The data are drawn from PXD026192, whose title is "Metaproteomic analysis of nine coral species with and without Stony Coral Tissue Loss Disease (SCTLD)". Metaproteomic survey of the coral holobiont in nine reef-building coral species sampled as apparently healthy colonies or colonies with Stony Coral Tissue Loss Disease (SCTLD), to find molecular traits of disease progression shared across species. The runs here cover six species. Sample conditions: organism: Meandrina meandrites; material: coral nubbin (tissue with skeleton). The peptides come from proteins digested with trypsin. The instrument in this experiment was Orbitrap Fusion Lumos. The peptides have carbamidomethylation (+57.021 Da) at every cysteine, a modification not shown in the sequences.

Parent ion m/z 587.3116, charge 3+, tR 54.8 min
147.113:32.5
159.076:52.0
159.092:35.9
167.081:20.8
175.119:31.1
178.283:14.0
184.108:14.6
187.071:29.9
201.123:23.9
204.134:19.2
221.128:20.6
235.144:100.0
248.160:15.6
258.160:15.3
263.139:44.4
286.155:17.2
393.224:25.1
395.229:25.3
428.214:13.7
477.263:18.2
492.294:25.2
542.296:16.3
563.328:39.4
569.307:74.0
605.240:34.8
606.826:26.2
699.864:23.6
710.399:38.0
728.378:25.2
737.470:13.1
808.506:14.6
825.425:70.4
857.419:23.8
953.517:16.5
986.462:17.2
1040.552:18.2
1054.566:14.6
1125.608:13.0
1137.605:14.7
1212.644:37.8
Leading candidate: YVVWSADMAHVALLGK
Estimated confidence: 0.99
Molecular formula: C82H126N20O21S
Calculated monoisotopic mass: 1758.9127 Da
Error: +0.1 ppm
Explained intensity: 33%
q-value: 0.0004
Measured neutral mass: 1758.913 Da
Peak identities:
147.113: y1
204.134: y2
737.470: y7
808.506: y8
1054.566: y10
1125.608: y11
1212.644: y12
606.826: y12(2+)
699.864: y13(2+)
263.139: b2
235.144: a2
159.092: imm(W)